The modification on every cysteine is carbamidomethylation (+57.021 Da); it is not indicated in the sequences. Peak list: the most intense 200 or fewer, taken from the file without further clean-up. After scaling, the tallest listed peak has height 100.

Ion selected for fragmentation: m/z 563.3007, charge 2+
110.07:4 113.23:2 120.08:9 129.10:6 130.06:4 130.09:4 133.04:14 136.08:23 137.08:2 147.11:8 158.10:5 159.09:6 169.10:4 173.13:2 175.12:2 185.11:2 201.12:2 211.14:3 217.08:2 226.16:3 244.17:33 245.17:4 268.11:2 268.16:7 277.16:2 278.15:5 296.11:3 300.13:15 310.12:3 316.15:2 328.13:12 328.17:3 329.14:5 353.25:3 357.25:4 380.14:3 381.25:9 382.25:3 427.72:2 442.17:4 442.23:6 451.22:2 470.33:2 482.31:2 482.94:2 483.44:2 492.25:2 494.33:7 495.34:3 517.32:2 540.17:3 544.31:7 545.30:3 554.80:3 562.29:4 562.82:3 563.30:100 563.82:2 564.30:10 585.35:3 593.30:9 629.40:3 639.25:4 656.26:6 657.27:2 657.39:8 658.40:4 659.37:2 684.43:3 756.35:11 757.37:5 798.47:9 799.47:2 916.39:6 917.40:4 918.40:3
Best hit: [+26.0157]-DWNVDLIPK
Estimated confidence: 85%
Lower-ranked matches: none
Backbone bonds with an ion: 6 of 8; Precursor neutral mass: 1124.587 Da; Residues whose order the peaks leave open: D1-W2, V4-D5
Peaks accounted for: {"147.11": "y1", "244.17": "y2", "357.25": "y3", "470.33": "y4", "684.43": "y6", "798.47": "y7", "328.13": "b2", "442.17": "b3", "656.26": "b5", "129.10": "y1-H2O", "130.09": "y1-NH3", "226.16": "y2-H2O", "310.12": "b2-H2O", "639.25": "b5-NH3", "300.13": "a2", "329.14": "internal NVD", "442.23": "internal NVDL", "159.09": "W immonium", "245.17": "y2 iso1", "799.47": "y7 iso1"}

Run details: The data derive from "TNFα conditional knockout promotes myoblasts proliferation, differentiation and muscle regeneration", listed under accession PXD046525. The sample material stems from Mus musculus. Recorded for this sample: material: primary myoblasts; genotype: floxed control (Tnf flox); time: 2 days differentiation; extract: cytoplasmic protein fraction. The proteins underwent trypsin digestion. Run on Orbitrap Exploris 480, fragmented with HCD.